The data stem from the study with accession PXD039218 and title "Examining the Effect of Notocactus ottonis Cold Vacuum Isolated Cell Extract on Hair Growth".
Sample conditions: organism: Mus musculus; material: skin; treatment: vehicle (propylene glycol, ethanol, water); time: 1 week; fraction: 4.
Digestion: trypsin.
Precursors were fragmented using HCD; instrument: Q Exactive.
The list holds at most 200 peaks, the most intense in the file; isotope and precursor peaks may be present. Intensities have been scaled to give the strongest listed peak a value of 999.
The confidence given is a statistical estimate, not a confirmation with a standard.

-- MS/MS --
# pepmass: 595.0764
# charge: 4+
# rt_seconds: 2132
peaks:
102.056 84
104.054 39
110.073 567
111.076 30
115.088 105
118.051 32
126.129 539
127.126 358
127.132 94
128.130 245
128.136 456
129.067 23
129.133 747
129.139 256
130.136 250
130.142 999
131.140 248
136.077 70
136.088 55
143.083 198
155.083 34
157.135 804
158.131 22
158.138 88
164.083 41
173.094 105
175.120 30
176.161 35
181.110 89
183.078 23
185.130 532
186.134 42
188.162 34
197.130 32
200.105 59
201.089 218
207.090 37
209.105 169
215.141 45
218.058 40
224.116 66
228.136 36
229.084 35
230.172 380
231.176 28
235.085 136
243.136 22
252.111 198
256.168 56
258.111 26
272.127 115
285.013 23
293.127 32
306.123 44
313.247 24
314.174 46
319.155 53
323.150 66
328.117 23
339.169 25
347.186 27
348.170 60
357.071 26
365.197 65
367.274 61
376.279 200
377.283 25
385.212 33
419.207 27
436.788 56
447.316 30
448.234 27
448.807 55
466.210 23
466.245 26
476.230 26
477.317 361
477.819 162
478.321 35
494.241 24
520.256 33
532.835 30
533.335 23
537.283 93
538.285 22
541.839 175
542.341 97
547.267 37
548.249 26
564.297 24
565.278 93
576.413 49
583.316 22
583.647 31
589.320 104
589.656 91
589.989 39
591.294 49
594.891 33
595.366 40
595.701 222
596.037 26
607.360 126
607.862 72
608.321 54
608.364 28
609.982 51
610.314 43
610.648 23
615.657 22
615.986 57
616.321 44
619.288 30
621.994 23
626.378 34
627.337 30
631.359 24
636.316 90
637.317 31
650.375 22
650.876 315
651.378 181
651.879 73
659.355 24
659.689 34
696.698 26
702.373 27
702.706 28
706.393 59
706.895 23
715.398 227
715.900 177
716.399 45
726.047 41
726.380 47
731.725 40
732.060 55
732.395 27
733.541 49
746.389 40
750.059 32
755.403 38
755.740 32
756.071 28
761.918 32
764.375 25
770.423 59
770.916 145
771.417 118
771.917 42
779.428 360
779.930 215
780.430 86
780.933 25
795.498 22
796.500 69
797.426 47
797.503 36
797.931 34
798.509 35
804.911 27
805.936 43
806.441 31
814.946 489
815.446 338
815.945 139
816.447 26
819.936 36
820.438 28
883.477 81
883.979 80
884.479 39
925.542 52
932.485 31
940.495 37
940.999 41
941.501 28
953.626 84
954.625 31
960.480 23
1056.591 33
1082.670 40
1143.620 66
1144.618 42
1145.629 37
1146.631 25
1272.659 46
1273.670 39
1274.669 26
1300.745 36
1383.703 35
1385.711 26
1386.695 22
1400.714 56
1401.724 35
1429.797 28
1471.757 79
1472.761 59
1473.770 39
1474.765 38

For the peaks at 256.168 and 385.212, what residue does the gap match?
Gap: 129.044 | Match: glutamate (E) | Residue mass: 129.043

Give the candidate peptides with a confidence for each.
LAAELNHAQESMEGYK[TMT6plex]K[TMT6plex]
ID confidence: 99%

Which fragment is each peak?
376.279 -> y1 | 733.541 -> y2 | 367.274 -> y2²⁺ | 448.807 -> y3²⁺ | 953.626 -> y4 | 477.317 -> y4²⁺ | 1082.670 -> y5 | 541.839 -> y5²⁺ | 607.360 -> y6²⁺ | 1300.745 -> y7 | 650.876 -> y7²⁺ | 1429.797 -> y8 | 715.398 -> y8²⁺ | 779.428 -> y9²⁺ | 814.946 -> y10²⁺ | 883.477 -> y11²⁺ | 589.320 -> y11³⁺ | 940.495 -> y12²⁺ | 627.337 -> y12³⁺ | 731.725 -> y15³⁺ | 755.403 -> y16³⁺ | 185.130 -> b2 | 256.168 -> b3 | 385.212 -> b4 | 532.835 -> y5-H2O²⁺ | 706.393 -> y8-H2O²⁺ | 770.423 -> y9-H2O²⁺ | 770.916 -> y9-NH3²⁺ | 805.936 -> y10-H2O²⁺ | 157.135 -> a2 | 115.088 -> int(AA-CO) | 143.083 -> int(AA) | 173.094 -> int(AE-CO) | 181.110 -> int(HA-CO) | 183.078 -> int(AE-H2O) | 200.105 -> int(AQ) | 201.089 -> int(AE) | 209.105 -> int(HA) | 215.141 -> int(EL-CO) | 224.116 -> int(NH-CO) | 228.136 -> int(LN) | 243.136 -> int(EL) | 252.111 -> int(NH) | 258.111 -> int(QE) | 272.127 -> int(AAE) | 314.174 -> int(AEL) | 323.150 -> int(NHA) | 365.197 -> int(LNH) | 466.210 -> int(HAQE) | 494.241 -> int(ELNH) | 102.056 -> immonium E | 104.054 -> immonium M | 110.073 -> immonium H | 136.077 -> immonium Y | 230.172 -> tag ion | 126.129 -> tag reporter | 127.126 -> tag reporter | 127.132 -> tag reporter | 128.130 -> tag reporter | 128.136 -> tag reporter | 129.133 -> tag reporter | 129.139 -> tag reporter | 130.136 -> tag reporter | 130.142 -> tag reporter | 131.140 -> tag reporter | 111.076 -> immonium H iso1 | 158.138 -> a2 iso1 | 186.134 -> b2 iso1 | 231.176 -> tag ion iso1 | 377.283 -> y1 iso1 | 477.819 -> y4²⁺ iso1 | 478.321 -> y4²⁺ iso2 | 533.335 -> y5-H2O²⁺ iso1 | 542.341 -> y5²⁺ iso1 | 589.656 -> y11³⁺ iso1 | 589.989 -> y11³⁺ iso2 | 607.862 -> y6²⁺ iso1 | 608.364 -> y6²⁺ iso2 | 651.378 -> y7²⁺ iso1 | 651.879 -> y7²⁺ iso2 | 706.895 -> y8-H2O²⁺ iso1 | 715.900 -> y8²⁺ iso1 | 716.399 -> y8²⁺ iso2 | 732.060 -> y15³⁺ iso1 | 732.395 -> y15³⁺ iso2 | 755.740 -> y16³⁺ iso1 | 756.071 -> y16³⁺ iso2 | 771.417 -> y9-NH3²⁺ iso1 | 771.917 -> y9-NH3²⁺ iso2 | 779.930 -> y9²⁺ iso1 | 780.430 -> y9²⁺ iso2 | 780.933 -> y9²⁺ iso3 | 806.441 -> y10-H2O²⁺ iso1 | 815.446 -> y10²⁺ iso1 | 815.945 -> y10²⁺ iso2 | 816.447 -> y10²⁺ iso3 | 883.979 -> y11²⁺ iso1 | 884.479 -> y11²⁺ iso2 | 940.999 -> y12²⁺ iso1 | 941.501 -> y12²⁺ iso2 | 954.625 -> y4 iso1

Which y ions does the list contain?
y1, y2, y3, y4, y5, y6, y7, y8, y9, y10, y11, y12, y15 and y16.

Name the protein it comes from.
Keratin, type II cuticular Hb1 (Krt81, Q9ERE2, Mus musculus), residues 176 to 192; the same sequence is also encoded elsewhere (other genes: 2).

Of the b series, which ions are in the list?
b2, b3 and b4.